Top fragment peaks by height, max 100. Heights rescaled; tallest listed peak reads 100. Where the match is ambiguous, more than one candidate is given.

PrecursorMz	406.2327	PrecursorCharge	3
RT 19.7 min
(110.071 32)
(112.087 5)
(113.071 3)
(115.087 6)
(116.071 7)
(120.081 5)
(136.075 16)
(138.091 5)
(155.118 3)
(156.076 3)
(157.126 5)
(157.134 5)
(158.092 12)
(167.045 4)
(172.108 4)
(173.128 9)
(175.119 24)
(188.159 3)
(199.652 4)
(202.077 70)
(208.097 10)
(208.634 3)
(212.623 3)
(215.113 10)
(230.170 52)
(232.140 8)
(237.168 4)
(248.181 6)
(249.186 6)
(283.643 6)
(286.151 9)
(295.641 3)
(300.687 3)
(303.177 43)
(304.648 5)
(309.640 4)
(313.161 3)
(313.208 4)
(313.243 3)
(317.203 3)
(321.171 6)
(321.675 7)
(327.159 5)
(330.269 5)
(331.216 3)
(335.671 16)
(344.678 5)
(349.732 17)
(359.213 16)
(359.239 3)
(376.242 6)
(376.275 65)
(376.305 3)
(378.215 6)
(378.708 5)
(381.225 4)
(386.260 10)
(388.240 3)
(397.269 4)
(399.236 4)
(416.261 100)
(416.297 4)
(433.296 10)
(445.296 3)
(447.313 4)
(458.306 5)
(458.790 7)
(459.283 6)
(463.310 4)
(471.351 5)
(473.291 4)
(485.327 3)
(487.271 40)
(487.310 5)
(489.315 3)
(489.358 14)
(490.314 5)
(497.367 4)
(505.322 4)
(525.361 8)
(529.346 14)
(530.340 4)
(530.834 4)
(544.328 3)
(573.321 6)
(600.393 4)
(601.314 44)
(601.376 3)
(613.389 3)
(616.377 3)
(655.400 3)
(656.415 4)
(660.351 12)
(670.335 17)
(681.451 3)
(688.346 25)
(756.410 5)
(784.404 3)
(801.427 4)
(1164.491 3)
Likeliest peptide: [+229.1629]-EQNSILAGR
How sure: 0.99
PTMs: a TMT 6/10/11-plex tag on the N-terminus; Mass error: -1.0 ppm; Share of listed intensity explained: 45%; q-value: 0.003; Order not fixed by the main ion series: none
Interpreted peaks:
112.087 → imm R-NH3
158.092 → y1-NH3
175.119 → y1
208.634 → y4++
215.113 → y2-NH3
230.170 → whole tag
232.140 → y2
286.151 → y3-NH3
303.177 → y3
331.216 → a1
359.213 → b1
399.236 → y4-NH3
416.261 → y4
487.271 → b2
529.346 → y5
573.321 → a3
601.314 → b3
616.377 → y6
660.351 → a4
670.335 → b4-H2O
688.346 → b4
784.404 → b5-NH3
801.427 → b5

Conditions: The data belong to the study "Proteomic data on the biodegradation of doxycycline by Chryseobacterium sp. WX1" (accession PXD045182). Material from Chryseobacterium sp. P567 was analysed. The sample: strain: WX1; material: cells; time: 24 h; medium: doxycycline degradation medium. Protease used: trypsin. Fragment spectra were generated by HCD and measured on Orbitrap Exploris 480.